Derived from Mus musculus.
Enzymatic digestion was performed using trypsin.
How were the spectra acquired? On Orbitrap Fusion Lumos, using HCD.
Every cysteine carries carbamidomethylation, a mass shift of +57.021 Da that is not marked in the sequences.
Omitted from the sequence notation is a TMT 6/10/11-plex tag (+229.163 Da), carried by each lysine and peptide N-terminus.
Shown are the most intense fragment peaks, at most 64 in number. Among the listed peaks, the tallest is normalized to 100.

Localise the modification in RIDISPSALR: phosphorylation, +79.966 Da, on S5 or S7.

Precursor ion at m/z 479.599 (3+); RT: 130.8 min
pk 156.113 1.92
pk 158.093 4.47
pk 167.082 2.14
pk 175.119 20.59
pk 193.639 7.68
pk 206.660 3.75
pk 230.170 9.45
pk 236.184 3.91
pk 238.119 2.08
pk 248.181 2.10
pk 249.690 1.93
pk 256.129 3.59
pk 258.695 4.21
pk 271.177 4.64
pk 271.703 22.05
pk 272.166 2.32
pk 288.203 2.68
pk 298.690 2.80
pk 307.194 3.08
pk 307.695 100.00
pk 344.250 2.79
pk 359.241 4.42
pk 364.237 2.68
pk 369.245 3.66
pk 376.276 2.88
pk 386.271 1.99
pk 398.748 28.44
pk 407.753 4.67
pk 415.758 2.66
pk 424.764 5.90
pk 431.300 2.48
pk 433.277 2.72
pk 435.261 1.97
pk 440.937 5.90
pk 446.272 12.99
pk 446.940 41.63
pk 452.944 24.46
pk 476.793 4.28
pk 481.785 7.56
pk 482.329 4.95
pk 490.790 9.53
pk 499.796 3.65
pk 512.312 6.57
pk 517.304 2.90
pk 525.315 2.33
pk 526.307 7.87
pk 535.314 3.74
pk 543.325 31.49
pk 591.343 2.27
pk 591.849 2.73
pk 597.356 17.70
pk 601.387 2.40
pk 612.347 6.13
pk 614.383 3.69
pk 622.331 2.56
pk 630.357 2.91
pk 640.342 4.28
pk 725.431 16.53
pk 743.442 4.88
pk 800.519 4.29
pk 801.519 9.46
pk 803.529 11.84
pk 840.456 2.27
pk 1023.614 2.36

Modification site S5, peptide RIDIS[Phospho]PSALR. y5 2+ at 272.166, y4 at 446.272 and y5 at 543.325: consistent with S5, not with S7.

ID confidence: very strong, 99%
Marked peaks: 158.093 (y1-NH3); 175.119 (y1); 193.639 (b1 2+); 230.170 (intact tag); 238.119 (int PSA-H2O); 256.129 (int PSA); 271.177 (y2-NH3); 272.166 (y5 2+); 288.203 (y2); 298.690 (b3-H2O 2+); 307.695 (b3 2+); 359.241 (y3); 364.237 (b4 2+); 386.271 (b1); 398.748 (b5-H3PO4 2+); 446.272 (y4); 446.940 (precursor-H3PO4 3+); 482.329 (b2-NH3); 490.790 (b7-H3PO4 2+); 525.315 (y5-H2O); 543.325 (y5); 597.356 (b3-NH3); 612.347 (y6-H3PO4); 614.383 (b3); 725.431 (y7-H3PO4); 840.456 (y8-H3PO4)